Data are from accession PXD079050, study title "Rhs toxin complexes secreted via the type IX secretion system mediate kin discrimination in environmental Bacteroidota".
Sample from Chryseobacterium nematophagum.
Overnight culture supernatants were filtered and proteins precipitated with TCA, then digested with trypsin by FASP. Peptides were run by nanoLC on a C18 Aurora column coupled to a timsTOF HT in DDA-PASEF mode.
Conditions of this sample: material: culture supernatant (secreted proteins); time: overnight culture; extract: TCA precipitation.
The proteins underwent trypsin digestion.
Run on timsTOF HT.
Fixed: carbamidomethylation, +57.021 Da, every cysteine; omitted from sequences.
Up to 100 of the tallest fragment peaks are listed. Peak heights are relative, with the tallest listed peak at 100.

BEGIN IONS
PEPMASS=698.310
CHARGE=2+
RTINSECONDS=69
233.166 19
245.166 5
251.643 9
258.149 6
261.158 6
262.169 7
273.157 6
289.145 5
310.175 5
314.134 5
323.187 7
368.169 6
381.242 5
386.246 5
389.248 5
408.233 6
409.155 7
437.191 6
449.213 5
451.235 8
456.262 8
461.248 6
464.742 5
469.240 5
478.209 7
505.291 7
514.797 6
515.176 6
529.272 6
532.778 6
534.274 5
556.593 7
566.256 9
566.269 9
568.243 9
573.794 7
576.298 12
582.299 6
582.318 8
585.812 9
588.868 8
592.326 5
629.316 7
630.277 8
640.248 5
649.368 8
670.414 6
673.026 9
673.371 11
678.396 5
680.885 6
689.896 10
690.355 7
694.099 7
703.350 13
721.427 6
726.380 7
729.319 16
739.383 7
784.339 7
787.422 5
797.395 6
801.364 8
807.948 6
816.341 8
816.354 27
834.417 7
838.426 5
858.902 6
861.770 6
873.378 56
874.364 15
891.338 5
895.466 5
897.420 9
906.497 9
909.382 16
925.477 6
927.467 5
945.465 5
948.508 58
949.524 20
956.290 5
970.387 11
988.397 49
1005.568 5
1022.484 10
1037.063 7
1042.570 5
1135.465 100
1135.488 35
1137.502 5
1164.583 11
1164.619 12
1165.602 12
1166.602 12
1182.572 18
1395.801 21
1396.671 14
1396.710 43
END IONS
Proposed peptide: FLFDGSYDEFR
Chance of being right: 0.90
Mods: none
Monoisotopic mass: 1394.6143 Da
Share of listed intensity explained: 29%
Backbone bonds with an ion: 7 of 10
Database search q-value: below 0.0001
Protein match: S-adenosylmethionine:tRNA ribosyltransferase-isomerase (queA, A0A3M7LDS9)
Species: Chryseobacterium nematophagum
Observed mass: 1394.605 Da
Stretches of unproven order: F1-L2, E9-R11
Annotation:
1135.465	y9
873.378	y7
988.397	y8
816.354	y6
233.166	a2
729.319	y5
970.387	y8-H2O
568.243	y9^2+
566.256	y4
451.235	y3
408.233	b3
437.191	y7^2+
261.158	b2